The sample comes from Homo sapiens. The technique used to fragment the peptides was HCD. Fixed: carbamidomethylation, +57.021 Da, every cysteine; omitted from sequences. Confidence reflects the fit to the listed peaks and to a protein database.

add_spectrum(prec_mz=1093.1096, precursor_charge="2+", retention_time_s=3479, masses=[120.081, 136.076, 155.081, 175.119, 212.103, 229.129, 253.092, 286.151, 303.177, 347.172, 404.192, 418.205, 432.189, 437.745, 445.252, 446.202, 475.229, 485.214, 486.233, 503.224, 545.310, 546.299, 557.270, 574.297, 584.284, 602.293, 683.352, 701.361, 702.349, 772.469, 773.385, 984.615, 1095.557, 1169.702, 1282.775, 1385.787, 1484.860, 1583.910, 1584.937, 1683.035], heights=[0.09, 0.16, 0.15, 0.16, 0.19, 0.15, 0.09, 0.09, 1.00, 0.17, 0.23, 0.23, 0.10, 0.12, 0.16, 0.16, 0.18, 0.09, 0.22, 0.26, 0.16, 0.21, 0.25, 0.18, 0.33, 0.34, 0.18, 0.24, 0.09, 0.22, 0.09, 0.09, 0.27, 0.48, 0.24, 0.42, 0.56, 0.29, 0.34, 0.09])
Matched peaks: y2 = 303.177, y10 = 1169.702, y11 = 1282.775, y3 = 418.205, y6 = 772.469, y4 = 546.299, b3 = 212.103, immonium Y = 136.076, y1 = 175.119, b5 = 446.202, b2 = 155.081, y8 = 984.615, y2-17 = 286.151
Peptide call: PGGYAVVVCIGQIVLLKDQR - very high
Modifications: only the fixed ones
Monoisotopic mass: 2184.2089 Da
Intensity explained: 37%
Cleavages seen: 11 of 19
From protein: WD repeat-containing protein 1 (WDR1, O75083)
Observed mass: 2184.205 Da
Order taken from the database: P1-G2, Y4-A5, V6-C9, G11-Q12, I13-V14